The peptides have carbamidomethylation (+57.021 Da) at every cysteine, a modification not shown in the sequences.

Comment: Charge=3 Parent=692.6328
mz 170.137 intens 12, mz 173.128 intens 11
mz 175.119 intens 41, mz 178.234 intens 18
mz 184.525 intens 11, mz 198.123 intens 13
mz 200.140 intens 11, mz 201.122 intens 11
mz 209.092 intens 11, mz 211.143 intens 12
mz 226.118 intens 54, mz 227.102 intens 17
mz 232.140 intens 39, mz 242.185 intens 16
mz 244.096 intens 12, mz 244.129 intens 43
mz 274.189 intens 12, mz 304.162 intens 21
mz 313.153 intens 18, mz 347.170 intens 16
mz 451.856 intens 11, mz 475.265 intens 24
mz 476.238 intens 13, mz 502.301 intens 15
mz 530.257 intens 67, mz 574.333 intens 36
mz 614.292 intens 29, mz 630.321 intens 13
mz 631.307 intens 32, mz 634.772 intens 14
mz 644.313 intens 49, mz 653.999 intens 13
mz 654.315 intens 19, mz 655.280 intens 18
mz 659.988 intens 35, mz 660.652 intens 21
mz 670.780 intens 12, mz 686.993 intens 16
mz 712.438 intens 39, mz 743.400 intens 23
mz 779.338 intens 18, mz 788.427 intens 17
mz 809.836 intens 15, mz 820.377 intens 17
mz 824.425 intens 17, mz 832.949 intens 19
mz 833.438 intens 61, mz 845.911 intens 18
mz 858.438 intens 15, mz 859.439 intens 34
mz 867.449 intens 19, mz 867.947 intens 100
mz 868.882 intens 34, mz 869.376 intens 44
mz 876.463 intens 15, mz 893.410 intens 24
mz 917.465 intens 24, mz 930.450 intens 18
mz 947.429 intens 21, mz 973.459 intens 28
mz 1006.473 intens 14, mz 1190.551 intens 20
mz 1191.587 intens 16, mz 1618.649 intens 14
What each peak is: y15-H3PO4++ iso1 869.376, y1 175.119, y2 232.140, y5 574.333, y15-H3PO4++ 868.882, y8 917.465, y4 475.265, y7 788.427, b2 242.185, y3 347.170
Candidate peptides:
1. LKFS[Phospho]DDEDEEDVVKDGR, 99%
Modified residues: phosphorylation on S4
Molecular formula: C83H131N22O38P
Theoretical neutral mass: 2074.8732 Da
Bond coverage: 8 of 16
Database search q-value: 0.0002
Protein match: Protein PRRC2B (Prrc2b, Q7TPM1)
Residues: 384-400
Observed mass: 2074.877 Da
Order not shown by the fragments: L1-K2, F3-E9, D11-V12

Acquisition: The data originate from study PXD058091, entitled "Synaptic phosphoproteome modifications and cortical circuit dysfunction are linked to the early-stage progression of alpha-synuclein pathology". Material from Mus musculus was analysed. Sample conditions: strain: C57; material: sensorimotor cortex homogenate; treatment: monomeric alpha-synuclein (control); time: 3 months post-injection; extract: phosphopeptide enrichment (PolyMAC). Digestion enzyme: trypsin. Instrument: Orbitrap Fusion Lumos, HCD.